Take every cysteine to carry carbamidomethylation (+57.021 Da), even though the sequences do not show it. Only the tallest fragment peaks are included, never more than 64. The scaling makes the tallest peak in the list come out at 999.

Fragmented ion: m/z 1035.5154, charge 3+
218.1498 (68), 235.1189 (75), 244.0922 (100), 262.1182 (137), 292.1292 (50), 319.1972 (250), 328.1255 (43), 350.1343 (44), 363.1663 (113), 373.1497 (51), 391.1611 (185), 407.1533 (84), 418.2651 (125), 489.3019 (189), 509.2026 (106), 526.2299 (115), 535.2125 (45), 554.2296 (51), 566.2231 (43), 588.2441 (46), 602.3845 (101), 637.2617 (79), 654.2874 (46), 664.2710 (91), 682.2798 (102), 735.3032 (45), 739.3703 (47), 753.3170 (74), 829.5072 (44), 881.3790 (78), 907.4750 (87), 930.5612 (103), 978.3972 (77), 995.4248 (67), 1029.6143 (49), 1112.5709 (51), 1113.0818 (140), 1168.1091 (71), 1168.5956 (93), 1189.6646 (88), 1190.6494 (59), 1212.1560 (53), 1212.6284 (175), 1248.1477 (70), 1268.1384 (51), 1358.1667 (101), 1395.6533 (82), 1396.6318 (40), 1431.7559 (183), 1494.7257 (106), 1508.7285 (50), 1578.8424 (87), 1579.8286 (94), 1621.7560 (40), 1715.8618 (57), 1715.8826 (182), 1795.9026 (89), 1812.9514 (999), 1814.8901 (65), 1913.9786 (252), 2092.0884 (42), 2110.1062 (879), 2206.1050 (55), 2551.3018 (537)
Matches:
1) FGGEYGAAQNPVTPHFNQCVTNLLAVTAK (prob. 0.99)
Mods: only the fixed ones
Calculated mass: 3103.5186 Da
Bonds covered: 21 of 28
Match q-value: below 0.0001
From protein: Importin-95 (SMACR_05454, A0A8S8ZI08)
Observed mass: 3103.524 Da
Residues the ladder does not order: F1-G3, G6-A7, P11-V12, N17-Q18, N22-L23, A28-K29
Interpreted peaks: y2 = 218.1498 | PH internal = 235.1189 | GGE internal = 244.0922 | b3 = 262.1182 | YGA internal = 292.1292 | y3 = 319.1972 | GEY internal = 350.1343 | a4 = 363.1663 | b4-18 = 373.1497 | b4 = 391.1611 | GGEY internal = 407.1533 | y4 = 418.2651 | y5 = 489.3019 | a5 = 526.2299 | b5 = 554.2296 | y6 = 602.3845 | a7 = 654.2874 | b7-18 = 664.2710 | b7 = 682.2798 | b8-18 = 735.3032 | b8 = 753.3170 | y8 = 829.5072 | b9 = 881.3790 | y9 = 930.5612 | b10-17 = 978.3972 | b10 = 995.4248 | y10 = 1029.6143 | y20(2+) = 1112.5709 | y21-17(2+) = 1168.1091 | y11 = 1189.6646 | y13 = 1431.7559 | y14 = 1578.8424 | y15 = 1715.8826 | y16-17 = 1795.9026 | y16 = 1812.9514 | y17 = 1913.9786 | y19-18 = 2092.0884 | y19 = 2110.1062 | y24 = 2551.3018

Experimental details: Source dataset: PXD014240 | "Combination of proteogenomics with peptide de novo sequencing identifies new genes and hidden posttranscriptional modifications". Sample organism: Sordaria macrospora. Conditions of this sample: strain: R19027 (wild type); genotype: wild type; genome: PRJNA391581; material: mycelium; time: 7 days; medium: BMM liquid medium; method: trypsin digestion, pH 8. Peptides were produced with trypsin as the protease.